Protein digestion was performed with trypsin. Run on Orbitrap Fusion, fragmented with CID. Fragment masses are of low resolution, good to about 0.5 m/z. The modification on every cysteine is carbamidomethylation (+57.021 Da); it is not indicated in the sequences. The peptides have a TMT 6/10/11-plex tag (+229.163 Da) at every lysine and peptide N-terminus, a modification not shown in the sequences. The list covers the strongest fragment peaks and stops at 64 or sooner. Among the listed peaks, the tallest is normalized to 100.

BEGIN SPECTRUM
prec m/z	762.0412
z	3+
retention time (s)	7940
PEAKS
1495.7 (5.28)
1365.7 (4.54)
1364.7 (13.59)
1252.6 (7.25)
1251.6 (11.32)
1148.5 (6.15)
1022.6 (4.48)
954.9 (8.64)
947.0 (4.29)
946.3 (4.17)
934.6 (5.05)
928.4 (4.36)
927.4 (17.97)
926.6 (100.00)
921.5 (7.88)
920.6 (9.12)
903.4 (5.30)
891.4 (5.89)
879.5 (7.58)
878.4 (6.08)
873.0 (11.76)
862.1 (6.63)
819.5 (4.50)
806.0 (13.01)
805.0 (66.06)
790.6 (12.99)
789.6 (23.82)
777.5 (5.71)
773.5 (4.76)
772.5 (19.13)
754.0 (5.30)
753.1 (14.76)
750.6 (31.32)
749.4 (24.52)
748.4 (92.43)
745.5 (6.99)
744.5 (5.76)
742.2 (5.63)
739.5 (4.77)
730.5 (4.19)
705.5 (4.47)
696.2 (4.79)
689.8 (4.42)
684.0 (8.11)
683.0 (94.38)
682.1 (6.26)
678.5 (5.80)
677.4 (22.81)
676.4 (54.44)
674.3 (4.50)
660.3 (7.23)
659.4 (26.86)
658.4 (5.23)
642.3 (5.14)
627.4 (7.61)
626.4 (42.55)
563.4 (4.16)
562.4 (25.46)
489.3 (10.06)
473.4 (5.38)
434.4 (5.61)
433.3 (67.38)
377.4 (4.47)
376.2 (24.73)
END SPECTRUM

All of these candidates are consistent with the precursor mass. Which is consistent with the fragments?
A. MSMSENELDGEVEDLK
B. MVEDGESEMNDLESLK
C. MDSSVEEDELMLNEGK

The answer is MDSSVEEDELMLNEGK, option C.

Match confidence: confident, 99%
Fragment ions: 376.2 [y1], 433.3 [y2], 562.4 [y3], 676.4 [y4], 789.6 [y5], 920.6 [y6], 878.4 [b6], 1251.6 [b9], 626.4 [b9^2], 1364.7 [b10], 683.0 [b10^2], 1495.7 [b11], 748.4 [b11^2], 805.0 [b12^2], 926.6 [b14^2], 954.9 [b15^2], 658.4 [y4-18], 659.4 [y4-17], 772.5 [y5-17], 739.5 [b11-18^2], 434.4 [y2 M+1], 660.3 [y4-17 M+1], 677.4 [y4 M+1], 773.5 [y5-17 M+1], 790.6 [y5 M+1], 1252.6 [b9 M+1], 1365.7 [b10 M+1]